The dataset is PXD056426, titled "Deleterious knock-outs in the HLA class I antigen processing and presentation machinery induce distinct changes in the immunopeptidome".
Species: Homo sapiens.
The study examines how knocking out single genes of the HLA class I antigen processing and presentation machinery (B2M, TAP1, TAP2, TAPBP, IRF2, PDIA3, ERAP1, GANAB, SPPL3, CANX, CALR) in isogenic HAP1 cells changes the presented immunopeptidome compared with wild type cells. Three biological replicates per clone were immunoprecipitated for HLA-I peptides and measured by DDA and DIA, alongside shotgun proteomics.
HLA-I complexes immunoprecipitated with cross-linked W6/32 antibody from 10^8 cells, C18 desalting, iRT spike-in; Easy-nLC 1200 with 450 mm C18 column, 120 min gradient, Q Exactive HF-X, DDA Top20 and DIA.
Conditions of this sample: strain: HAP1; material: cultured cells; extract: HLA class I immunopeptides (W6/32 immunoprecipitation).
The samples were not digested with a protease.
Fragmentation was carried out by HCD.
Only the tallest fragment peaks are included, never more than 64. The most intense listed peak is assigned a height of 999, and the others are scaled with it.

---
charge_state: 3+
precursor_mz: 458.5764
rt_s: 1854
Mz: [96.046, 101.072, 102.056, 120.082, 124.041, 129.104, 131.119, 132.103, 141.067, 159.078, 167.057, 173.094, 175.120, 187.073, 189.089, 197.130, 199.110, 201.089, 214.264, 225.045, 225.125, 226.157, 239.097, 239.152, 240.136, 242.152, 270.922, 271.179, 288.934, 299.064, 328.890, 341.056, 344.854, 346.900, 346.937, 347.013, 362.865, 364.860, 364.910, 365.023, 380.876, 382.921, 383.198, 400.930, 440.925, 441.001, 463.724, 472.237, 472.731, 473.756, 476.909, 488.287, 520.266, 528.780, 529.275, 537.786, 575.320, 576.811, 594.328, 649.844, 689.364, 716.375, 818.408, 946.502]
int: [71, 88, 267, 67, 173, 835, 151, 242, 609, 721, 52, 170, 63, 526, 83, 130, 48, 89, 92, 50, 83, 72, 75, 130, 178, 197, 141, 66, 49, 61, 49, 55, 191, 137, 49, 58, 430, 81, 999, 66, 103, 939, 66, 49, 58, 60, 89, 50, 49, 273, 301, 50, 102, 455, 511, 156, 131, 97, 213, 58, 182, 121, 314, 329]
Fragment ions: {"y1 +L": 132.103, "y4 +REA": 488.287, "y5 +S": 575.320, "y6 +N": 689.364, "y7 +E": 818.408, "y8 +K": 946.502, "y8^2": 473.756, "y9^2 +Q": 537.786, "y10^2 +I": 594.328, "b2 +GE": 187.073, "y9-H2O^2": 528.780, "y9-NH3^2": 529.275, "y11-H2O^2": 649.844, "a2": 159.078, "Q immonium": 101.072, "E immonium": 102.056}
Candidate: GEIQKENSREAL (99%)
Formula: C56H96N18O22
Calculated monoisotopic mass: 1372.6947 Da
Error: +9.2 ppm
Source protein: Na(+)/H(+) exchange regulatory cofactor NHE-RF1 (NHERF1, O14745)
Organism: Homo sapiens
Neutral mass: 1372.707 Da